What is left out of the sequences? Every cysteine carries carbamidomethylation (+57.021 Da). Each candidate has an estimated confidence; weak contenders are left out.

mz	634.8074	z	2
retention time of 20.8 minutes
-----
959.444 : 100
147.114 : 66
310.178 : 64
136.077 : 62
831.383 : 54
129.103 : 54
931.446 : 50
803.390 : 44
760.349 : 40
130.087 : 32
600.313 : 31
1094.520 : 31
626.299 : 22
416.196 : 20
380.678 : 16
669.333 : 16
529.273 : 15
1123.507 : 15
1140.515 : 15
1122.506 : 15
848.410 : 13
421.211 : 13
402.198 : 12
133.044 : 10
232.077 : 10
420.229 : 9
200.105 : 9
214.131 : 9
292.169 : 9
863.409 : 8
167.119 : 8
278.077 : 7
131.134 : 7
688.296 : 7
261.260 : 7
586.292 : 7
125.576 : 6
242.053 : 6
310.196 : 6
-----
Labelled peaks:
ion	m/z
y(1) +K	147.114
y(2) +Y	310.178
b(2) +GR	214.131
b(4) +DS	416.196
b(5) +L	529.273
b(6) +A	600.313
b(7) +C	760.349
b(7)^2+	380.678
b(8) +A	831.383
b(9) +Q	959.444
b(10) +Y	1122.506
y(1)-H2O	129.103
y(1)-NH3	130.087
y(2)-H2O	292.169
y(3)-H2O	420.229
y(3)-NH3	421.211
a(8)	803.390
a(9)	931.446
p-NH3^2+	626.299
int AQ	200.105
int AC	232.077
C(cam) immonium	133.044
Y immonium	136.077
b(10) M+1	1123.507
Candidate sequences:
- GRDSLACAQYK - 0.99
Calculated monoisotopic mass: 1267.5979 Da | Precursor mass error: +1.8 ppm | Explained intensity: 83% | Backbone bonds with an ion: 8 of 10 | Source protein: Longitudinals lacking protein, isoforms F/I/K/T-like isoform X4 (LOC113498135, A0A7E5VZX1) | Species: Trichoplusia ni | Observed mass: 1267.600 Da

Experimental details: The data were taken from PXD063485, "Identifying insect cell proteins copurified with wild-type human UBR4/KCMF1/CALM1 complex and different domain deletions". The sample material stems from Trichoplusia ni. Complexes overexpressed in High Five cells, purified by HisTrap and size-exclusion chromatography; in-solution urea denaturation, DTT/IAA, digestion with trypsin, LysC or AspN (semi-specific N-terminal search); Orbitrap Exploris 480. Sample conditions: strain: High Five cells; material: purified recombinant human UBR4/KCMF1/CALM1 complex with copurified insect proteins; extract: HisTrap affinity and size-exclusion purification. Proteins were digested with trypsin. Fragment spectra were generated by HCD and measured on Orbitrap Exploris 480.